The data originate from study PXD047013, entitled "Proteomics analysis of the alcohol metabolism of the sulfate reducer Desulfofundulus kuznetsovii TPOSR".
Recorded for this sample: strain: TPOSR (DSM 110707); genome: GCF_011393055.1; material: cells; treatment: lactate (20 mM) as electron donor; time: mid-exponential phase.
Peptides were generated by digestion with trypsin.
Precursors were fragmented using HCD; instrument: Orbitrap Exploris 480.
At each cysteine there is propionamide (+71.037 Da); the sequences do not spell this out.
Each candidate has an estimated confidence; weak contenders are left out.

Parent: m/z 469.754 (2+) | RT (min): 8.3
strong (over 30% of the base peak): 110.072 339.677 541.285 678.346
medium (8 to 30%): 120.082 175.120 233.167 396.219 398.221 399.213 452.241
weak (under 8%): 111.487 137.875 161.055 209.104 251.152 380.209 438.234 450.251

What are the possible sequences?
FIHAASHR
Match confidence: secure

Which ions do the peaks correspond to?
ion	m/z
imm H	110.072
imm F	120.082
y1	175.120
internal-HA	209.104
a2	233.167
internal-IH	251.152
y6^2+	339.677
b3-18	380.209
y7^2+	396.219
b3	398.221
y3	399.213
y4-18	452.241
y5	541.285
y6	678.346

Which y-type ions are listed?
y1, y3, y5, y6 and y7.

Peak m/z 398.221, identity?
m/z 398.221, ion b3, the first 3 residues (FIH), charge 1+.